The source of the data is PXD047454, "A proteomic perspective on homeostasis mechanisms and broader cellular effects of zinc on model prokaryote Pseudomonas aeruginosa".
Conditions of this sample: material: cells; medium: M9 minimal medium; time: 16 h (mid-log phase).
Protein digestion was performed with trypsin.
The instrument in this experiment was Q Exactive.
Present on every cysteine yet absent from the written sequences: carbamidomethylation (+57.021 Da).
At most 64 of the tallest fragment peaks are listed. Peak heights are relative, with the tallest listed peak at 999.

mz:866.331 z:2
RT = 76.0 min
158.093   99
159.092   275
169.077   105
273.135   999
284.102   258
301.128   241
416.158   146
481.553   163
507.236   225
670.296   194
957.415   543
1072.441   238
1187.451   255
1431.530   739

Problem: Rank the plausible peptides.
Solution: NWDEDDGTEYCTAR, high, 99%

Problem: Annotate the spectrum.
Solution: 158.093 is y1-NH3+; 159.092 is immonium W; 273.135 is a2+; 284.102 is b2-NH3+; 301.128 is b2+; 416.158 is b3+; 507.236 is y4+; 670.296 is y5+; 957.415 is y8+; 1072.441 is y9+; 1187.451 is y10+; 1431.530 is y12+

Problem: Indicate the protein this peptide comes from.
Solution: tRNA-specific 2-thiouridylase MnmA (mnmA, Q9I0L2), residues 44 to 57.

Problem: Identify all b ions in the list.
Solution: b2 and b3.

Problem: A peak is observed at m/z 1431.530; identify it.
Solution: For m/z 1431.530, the assignment is y12+: the last 12 residues (DEDDGTEYCTAR), charge 1+.